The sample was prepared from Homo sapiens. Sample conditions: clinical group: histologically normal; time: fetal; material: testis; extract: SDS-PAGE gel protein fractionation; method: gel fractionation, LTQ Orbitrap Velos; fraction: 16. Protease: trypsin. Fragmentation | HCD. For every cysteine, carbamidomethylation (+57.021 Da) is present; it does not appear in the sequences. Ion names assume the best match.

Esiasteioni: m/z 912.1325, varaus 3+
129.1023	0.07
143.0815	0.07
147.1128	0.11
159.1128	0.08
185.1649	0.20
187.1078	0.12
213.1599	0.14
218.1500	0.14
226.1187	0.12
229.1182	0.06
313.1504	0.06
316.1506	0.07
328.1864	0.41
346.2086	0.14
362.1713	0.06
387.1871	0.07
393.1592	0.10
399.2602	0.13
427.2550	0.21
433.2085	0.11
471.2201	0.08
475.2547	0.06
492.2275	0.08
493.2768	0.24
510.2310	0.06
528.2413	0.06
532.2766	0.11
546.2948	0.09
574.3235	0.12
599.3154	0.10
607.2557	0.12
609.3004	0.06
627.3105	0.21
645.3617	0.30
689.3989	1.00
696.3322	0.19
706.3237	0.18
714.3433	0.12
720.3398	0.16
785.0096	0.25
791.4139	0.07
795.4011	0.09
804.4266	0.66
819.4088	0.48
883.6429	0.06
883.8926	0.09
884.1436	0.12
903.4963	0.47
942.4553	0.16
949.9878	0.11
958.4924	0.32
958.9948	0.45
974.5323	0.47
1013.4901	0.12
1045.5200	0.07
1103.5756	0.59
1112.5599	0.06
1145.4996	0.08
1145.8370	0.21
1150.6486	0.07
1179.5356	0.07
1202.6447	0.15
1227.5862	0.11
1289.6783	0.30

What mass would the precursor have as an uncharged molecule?
Take the m/z, subtract 1.00728, multiply what remains by 3, and you get 2733.376 Da.

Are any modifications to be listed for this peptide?
Yes. Modification list: carbamylation on the N-terminus.

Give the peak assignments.
147.1128 = y1 +K, 218.1500 = y2 +A, 346.2086 = y3 +Q, 493.2768 = y4 +F, 689.3989 = y6 +PV, 804.4266 = y7 +D, 903.4963 = y8 +V, 974.5323 = y9 +A, 1103.5756 = y10 +E, 1202.6447 = y11 +V, 1289.6783 = y12 +S, 958.4924 = y19²⁺, 143.0815 = b1 +[Carbamyl]-V, 819.4088 = b7, 129.1023 = y1-H2O, 949.9878 = y19-NH3²⁺, 599.3154 = b5-H2O, 791.4139 = a7, 159.1128 = int VS-CO, 187.1078 = int VS, 226.1187 = int PQ, 229.1182 = int ID, 313.1504 = int PQS, 316.1506 = int SVE, 328.1864 = int IDV, 362.1713 = int DVF, 387.1871 = int SVEA, 433.2085 = int DVFA, 471.2201 = int PQSGT, 475.2547 = int IDVF, 528.2413 = int PQSGTG, 958.9948 = y19²⁺ iso1

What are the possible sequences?
[Carbamyl]-VIDVFAMPQSGTGVSVEAVDPVFQAK
Confidence: 99%
Competing matches: none close

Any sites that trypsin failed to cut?
Missed cleavages: none.

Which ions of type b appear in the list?
b1 and b7.

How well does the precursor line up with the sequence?
The theoretical m/z is 912.1301, which gives an error of +2.7 ppm.

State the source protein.
26S proteasome non-ATPase regulatory subunit 14 (PSMD14, O00487), residues 69 to 94.